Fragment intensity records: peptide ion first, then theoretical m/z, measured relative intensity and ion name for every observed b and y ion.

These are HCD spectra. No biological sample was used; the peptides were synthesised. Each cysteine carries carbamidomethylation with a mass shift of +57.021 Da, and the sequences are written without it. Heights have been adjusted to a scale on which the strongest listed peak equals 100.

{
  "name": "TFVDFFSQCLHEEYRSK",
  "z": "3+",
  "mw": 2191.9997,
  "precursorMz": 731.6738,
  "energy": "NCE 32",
  "masses": [147.113, 249.123, 277.158, 348.192, 390.246, 463.219, 553.309, 610.287, 611.288, 675.317, 682.352, 718.833, 792.367, 811.394, 865.901, 923.415, 948.453, 972.446, 972.949, 1046.483, 1061.537, 1221.568, 1436.659],
  "heights": [10, 96, 2, 8, 3, 9, 14, 2, 7, 9, 15, 43, 53, 20, 59, 89, 26, 4, 100, 3, 9, 14, 3],
  "annotation": ["y1", "b2", "y4(2+)", "b3", "y3", "b4", "y4", "b5", "y9(2+)", "y10(2+)", "y5", "y11(2+)", "y12(2+)", "y6", "y13(2+)", "y14(2+)", "y7", "b8", "y15(2+)", "y16(2+)", "y8", "y9", "y11"]
}

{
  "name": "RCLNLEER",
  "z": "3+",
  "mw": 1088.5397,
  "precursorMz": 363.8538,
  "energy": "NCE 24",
  "masses": [159.073, 175.119, 215.615, 272.637, 273.648, 304.162, 317.139, 329.179, 430.223, 433.204, 544.266, 546.288, 657.350, 660.331],
  "heights": [1, 26, 2, 5, 6, 100, 80, 3, 53, 79, 82, 38, 11, 12],
  "annotation": ["b2(2+)", "y1", "b3(2+)", "b4(2+)", "y4(2+)", "y2", "b2", "b5(2+)", "b3", "y3", "b4", "y4", "b5", "y5"]
}

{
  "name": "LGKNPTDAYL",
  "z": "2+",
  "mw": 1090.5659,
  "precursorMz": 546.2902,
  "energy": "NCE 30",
  "masses": [132.102, 171.113, 295.165, 299.208, 363.693, 366.202, 399.211, 413.251, 480.743, 611.351, 679.330, 726.378, 797.415, 921.468, 960.479, 978.489],
  "heights": [57, 8, 75, 6, 16, 2, 29, 27, 10, 6, 10, 14, 100, 4, 25, 14],
  "annotation": ["y1", "b2", "y2", "b3", "b7(2+)", "y3", "b8(2+)", "b4", "b9(2+)", "b6", "y6", "b7", "b8", "y8", "b9", "y9"]
}

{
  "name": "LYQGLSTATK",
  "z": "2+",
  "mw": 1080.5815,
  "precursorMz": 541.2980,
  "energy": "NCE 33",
  "masses": [147.113, 248.160, 277.155, 319.198, 403.224, 405.213, 420.245, 462.235, 484.756, 507.277, 620.361, 677.383, 805.441, 968.505],
  "heights": [27, 26, 24, 19, 3, 4, 23, 5, 3, 50, 16, 100, 57, 24],
  "annotation": ["y1", "y2", "b2", "y3", "y8(2+)", "b3", "y4", "b4", "y9(2+)", "y5", "y6", "y7", "y8", "y9"]
}

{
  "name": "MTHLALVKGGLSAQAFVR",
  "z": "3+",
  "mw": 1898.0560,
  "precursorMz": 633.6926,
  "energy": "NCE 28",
  "masses": [175.119, 233.095, 274.187, 370.154, 421.256, 476.276, 483.238, 492.293, 503.277, 504.787, 554.276, 561.329, 567.325, 604.845, 616.859, 620.352, 640.363, 667.360, 673.401, 691.389, 704.392, 708.920, 739.911, 765.462, 766.428, 778.421, 833.991, 884.515, 891.505, 948.526, 1005.548, 1133.643],
  "heights": [13, 6, 1, 50, 10, 4, 27, 19, 1, 6, 19, 6, 40, 4, 23, 29, 4, 23, 20, 29, 1, 100, 3, 73, 34, 60, 30, 11, 10, 20, 70, 13],
  "annotation": ["y1", "b2", "y2", "b3", "y3", "b9(2+)", "b4", "y4", "y10(2+)", "b10(2+)", "b5", "b11(2+)", "y11(2+)", "b12(2+)", "y12(2+)", "y5", "b13(2+)", "b6", "y13(2+)", "y6", "b14(2+)", "y14(2+)", "b15(2+)", "y15(2+)", "b7", "y7", "y16(2+)", "y17(2+)", "y8", "y9", "y10", "y11"]
}

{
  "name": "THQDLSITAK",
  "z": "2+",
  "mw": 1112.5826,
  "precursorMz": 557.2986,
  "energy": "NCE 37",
  "masses": [147.113, 218.150, 239.114, 298.145, 319.198, 341.661, 367.172, 398.203, 432.282, 448.727, 482.199, 506.775, 519.314, 595.283, 632.398, 682.315, 747.425, 795.400, 875.483, 896.447],
  "heights": [37, 30, 100, 4, 37, 2, 16, 3, 8, 1, 14, 22, 12, 11, 12, 20, 17, 4, 26, 1],
  "annotation": ["y1", "y2", "b2", "b5(2+)", "y3", "b6(2+)", "b3", "b7(2+)", "y4", "b8(2+)", "b4", "y9(2+)", "y5", "b5", "y6", "b6", "y7", "b7", "y8", "b8"]
}

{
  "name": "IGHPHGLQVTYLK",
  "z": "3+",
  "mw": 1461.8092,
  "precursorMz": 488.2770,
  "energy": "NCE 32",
  "masses": [147.113, 171.113, 260.197, 262.658, 271.645, 300.156, 308.172, 312.192, 356.698, 376.221, 405.224, 420.727, 423.260, 470.262, 520.785, 524.308, 529.803, 542.283, 578.330, 599.305, 602.317, 623.376, 646.859, 675.370, 712.389, 751.435, 840.448, 864.519, 921.540, 939.516, 1040.564, 1058.599, 1155.652, 1203.627],
  "heights": [89, 24, 69, 3, 19, 49, 73, 2, 25, 4, 15, 79, 41, 25, 25, 78, 58, 23, 100, 44, 8, 60, 7, 57, 26, 38, 16, 6, 42, 3, 5, 15, 41, 6],
  "annotation": ["y1", "b2", "y2", "y4(2+)", "b5(2+)", "b6(2+)", "b3", "y5(2+)", "b7(2+)", "y6(2+)", "b4", "b8(2+)", "y3", "b9(2+)", "b10(2+)", "y4", "y9(2+)", "b5", "y10(2+)", "b6", "b11(2+)", "y5", "y11(2+)", "y12(2+)", "b7", "y6", "b8", "y7", "y8", "b9", "b10", "y9", "y10", "b11"]
}

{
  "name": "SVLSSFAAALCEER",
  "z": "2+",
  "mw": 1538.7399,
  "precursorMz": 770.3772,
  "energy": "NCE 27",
  "masses": [175.119, 187.108, 300.192, 304.162, 387.224, 433.204, 474.256, 533.753, 593.235, 620.785, 621.324, 677.327, 692.361, 706.319, 763.398, 777.356, 834.436, 848.393, 919.430, 1066.499, 1153.531, 1240.563, 1353.647],
  "heights": [7, 53, 30, 8, 13, 9, 3, 3, 40, 2, 4, 10, 4, 49, 4, 70, 4, 94, 100, 59, 52, 77, 25],
  "annotation": ["y1", "b2", "b3", "y2", "b4", "y3", "b5", "y9(2+)", "y4", "y11(2+)", "b6", "y12(2+)", "b7", "y5", "b8", "y6", "b9", "y7", "y8", "y9", "y10", "y11", "y12"]
}

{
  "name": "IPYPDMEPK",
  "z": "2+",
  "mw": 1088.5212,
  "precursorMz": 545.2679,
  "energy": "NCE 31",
  "masses": [147.113, 211.144, 244.166, 358.668, 373.208, 374.207, 440.199, 488.726, 504.249, 586.287, 619.276, 716.328, 717.328, 846.370, 879.392, 976.444],
  "heights": [4, 15, 30, 11, 1, 4, 5, 30, 12, 2, 4, 100, 32, 4, 26, 21],
  "annotation": ["y1", "b2", "y2", "y6(2+)", "y3", "b3", "y7(2+)", "y8(2+)", "y4", "b5", "y5", "y6", "b6", "b7", "y7", "y8"]
}

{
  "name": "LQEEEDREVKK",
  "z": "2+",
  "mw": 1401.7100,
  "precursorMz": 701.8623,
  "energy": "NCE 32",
  "masses": [147.113, 242.150, 275.208, 371.193, 374.276, 515.228, 581.291, 628.810, 645.320, 659.420, 744.305, 774.447, 900.406, 903.489, 1029.448, 1032.532, 1128.517, 1161.575, 1256.612],
  "heights": [54, 89, 46, 22, 18, 9, 22, 12, 57, 40, 8, 12, 5, 17, 50, 46, 89, 100, 74],
  "annotation": ["y1", "b2", "y2", "b3", "y3", "b8(2+)", "y9(2+)", "b10(2+)", "y10(2+)", "y5", "b6", "y6", "b7", "y7", "b8", "y8", "b9", "y9", "b10"]
}

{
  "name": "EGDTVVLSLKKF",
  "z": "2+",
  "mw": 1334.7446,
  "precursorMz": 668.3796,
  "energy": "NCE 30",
  "masses": [166.086, 187.071, 294.181, 302.098, 403.146, 422.276, 467.310, 502.214, 517.834, 535.360, 575.348, 585.840, 601.283, 603.858, 622.392, 714.367, 735.476, 801.399, 834.545, 914.483, 933.613, 1034.661, 1149.688, 1170.673, 1206.709],
  "heights": [6, 6, 47, 16, 23, 25, 7, 27, 17, 11, 7, 11, 15, 19, 48, 5, 64, 3, 100, 3, 24, 14, 4, 3, 4],
  "annotation": ["y1", "b2", "y2", "b3", "b4", "y3", "y8(2+)", "b5", "y9(2+)", "y4", "y10(2+)", "b11(2+)", "b6", "y11(2+)", "y5", "b7", "y6", "b8", "y7", "b9", "y8", "y9", "y10", "b11", "y11"]
}

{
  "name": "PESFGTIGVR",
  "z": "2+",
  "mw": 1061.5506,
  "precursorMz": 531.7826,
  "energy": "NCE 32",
  "masses": [175.119, 227.103, 314.135, 331.209, 444.293, 461.203, 545.341, 602.362, 749.430, 836.462, 965.505],
  "heights": [8, 52, 20, 8, 6, 1, 7, 35, 23, 100, 39],
  "annotation": ["y1", "b2", "b3", "y3", "y4", "b4", "y5", "y6", "y7", "y8", "y9"]
}

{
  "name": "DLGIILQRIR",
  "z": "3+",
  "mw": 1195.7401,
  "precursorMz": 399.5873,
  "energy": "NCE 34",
  "masses": [175.119, 229.118, 286.140, 286.685, 288.203, 343.227, 399.769, 456.311, 484.822, 541.364, 572.363, 685.447, 798.531],
  "heights": [30, 9, 12, 1, 5, 6, 33, 9, 100, 1, 2, 4, 1],
  "annotation": ["y1", "b2", "b3", "y4(2+)", "y2", "y5(2+)", "y6(2+)", "y7(2+)", "y8(2+)", "y9(2+)", "y4", "y5", "y6"]
}